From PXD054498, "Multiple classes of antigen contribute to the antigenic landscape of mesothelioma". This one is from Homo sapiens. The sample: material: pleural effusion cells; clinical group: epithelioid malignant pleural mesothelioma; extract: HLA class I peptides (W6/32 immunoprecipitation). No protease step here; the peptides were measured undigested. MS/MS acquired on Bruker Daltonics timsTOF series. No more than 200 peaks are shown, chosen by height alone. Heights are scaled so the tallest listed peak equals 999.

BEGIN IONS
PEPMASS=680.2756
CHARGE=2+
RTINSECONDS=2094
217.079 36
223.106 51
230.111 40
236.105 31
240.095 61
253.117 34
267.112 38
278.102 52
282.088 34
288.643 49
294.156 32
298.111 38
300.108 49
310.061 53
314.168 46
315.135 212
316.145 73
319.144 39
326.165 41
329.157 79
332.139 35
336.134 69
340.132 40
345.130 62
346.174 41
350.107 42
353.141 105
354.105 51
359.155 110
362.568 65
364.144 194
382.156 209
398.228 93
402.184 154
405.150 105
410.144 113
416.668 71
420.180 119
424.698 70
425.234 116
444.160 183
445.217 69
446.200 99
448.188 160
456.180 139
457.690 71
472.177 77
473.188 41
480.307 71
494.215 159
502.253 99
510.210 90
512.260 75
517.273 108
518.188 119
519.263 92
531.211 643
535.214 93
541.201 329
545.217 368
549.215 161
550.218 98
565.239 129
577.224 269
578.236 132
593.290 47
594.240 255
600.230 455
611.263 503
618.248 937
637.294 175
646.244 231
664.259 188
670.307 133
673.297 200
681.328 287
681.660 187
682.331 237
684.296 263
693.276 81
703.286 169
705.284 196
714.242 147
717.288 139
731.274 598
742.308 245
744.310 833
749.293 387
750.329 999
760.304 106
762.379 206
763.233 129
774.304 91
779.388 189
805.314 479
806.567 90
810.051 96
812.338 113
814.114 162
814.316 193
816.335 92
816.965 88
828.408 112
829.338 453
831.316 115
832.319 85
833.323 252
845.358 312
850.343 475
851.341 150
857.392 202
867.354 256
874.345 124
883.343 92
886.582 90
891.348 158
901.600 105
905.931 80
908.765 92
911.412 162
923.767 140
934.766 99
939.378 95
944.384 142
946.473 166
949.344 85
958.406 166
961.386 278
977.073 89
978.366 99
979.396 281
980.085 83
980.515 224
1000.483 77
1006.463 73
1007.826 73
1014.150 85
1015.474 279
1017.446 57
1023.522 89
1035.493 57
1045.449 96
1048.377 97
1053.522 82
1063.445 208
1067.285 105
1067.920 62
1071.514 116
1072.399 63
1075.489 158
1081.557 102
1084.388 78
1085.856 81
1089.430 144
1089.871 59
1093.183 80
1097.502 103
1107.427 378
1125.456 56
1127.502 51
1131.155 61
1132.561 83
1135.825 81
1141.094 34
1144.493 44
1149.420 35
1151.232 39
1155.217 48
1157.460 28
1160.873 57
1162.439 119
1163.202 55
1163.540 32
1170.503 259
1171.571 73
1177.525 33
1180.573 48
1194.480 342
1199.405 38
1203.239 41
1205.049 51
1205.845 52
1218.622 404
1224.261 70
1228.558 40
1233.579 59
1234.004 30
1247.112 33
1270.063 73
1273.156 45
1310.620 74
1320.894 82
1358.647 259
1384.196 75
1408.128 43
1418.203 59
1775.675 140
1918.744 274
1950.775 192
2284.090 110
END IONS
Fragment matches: 253.117 y2 +SF; 382.156 y3 +E; 510.210 y4 +Q; 611.263 y5 +T; 742.308 y6 +M; 829.338 y7 +S; 217.079 b2 +SE; 531.211 b4 +WQ; 618.248 b5 +S; 749.293 b6 +M; 850.343 b7 +T; 978.366 b8 +Q; 1107.427 b9 +E; 1194.480 b10 +S; 364.144 y3-H2O; 594.240 y5-NH3; 812.338 y7-NH3; 939.378 y8-H2O; 1125.456 y9-H2O; 600.230 b5-H2O; 731.274 b6-H2O; 833.323 b7-NH3; 961.386 b8-NH3; 1089.430 b9-H2O; 359.155 TQE internal; 448.188 QSMT internal; 851.341 b7 isotope
Candidates:
1) SEWQSMTQESF 99%
PTMs: none | Calculated mass: 1358.5449 Da | Mass error: -6.1 ppm | Explained intensity: 27% | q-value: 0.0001 | From protein: SUN domain-containing protein 2 (SUN2, Q9UH99) | Stretches of unproven order: S1-E2, W3-Q4